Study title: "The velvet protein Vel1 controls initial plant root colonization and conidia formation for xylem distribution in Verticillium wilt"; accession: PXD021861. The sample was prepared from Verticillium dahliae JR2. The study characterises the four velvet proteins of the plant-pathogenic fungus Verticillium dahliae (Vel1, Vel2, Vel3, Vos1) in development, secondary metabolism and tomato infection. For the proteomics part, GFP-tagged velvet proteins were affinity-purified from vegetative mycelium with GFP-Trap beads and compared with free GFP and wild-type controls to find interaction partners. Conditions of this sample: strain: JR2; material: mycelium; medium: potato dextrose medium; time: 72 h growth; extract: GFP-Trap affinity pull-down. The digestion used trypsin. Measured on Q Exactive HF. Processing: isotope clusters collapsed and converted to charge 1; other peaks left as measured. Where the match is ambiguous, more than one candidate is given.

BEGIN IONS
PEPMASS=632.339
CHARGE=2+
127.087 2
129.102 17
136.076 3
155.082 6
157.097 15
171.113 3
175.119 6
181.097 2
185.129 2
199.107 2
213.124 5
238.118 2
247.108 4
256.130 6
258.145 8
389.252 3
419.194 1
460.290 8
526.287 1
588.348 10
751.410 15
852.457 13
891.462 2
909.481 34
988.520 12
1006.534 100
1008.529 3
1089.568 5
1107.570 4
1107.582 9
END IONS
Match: GVTPGTYQATIR
Confidence in the match: firm
Modifications: none | Bonds covered: 9 of 11 | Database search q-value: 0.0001 | Measured neutral mass: 1262.663 Da
Peak assignments:
y1	175.119
y3	389.252
y4	460.290
y5	588.348
y6	751.410
y7	852.457
y8	909.481
y9	1006.534
y10	1107.582
b2	157.097
b3	258.145
b11	1089.568
y8-H2O	891.462
y9-H2O	988.520
a2	129.102
int(PG-CO)	127.087
int(PG)	155.082
int(TP-CO)	171.113
int(TP-H2O)	181.097
int(TP)	199.107
int(TPG-H2O)	238.118
int(TPG)	256.130
int(PGTY)	419.194
immonium Y	136.076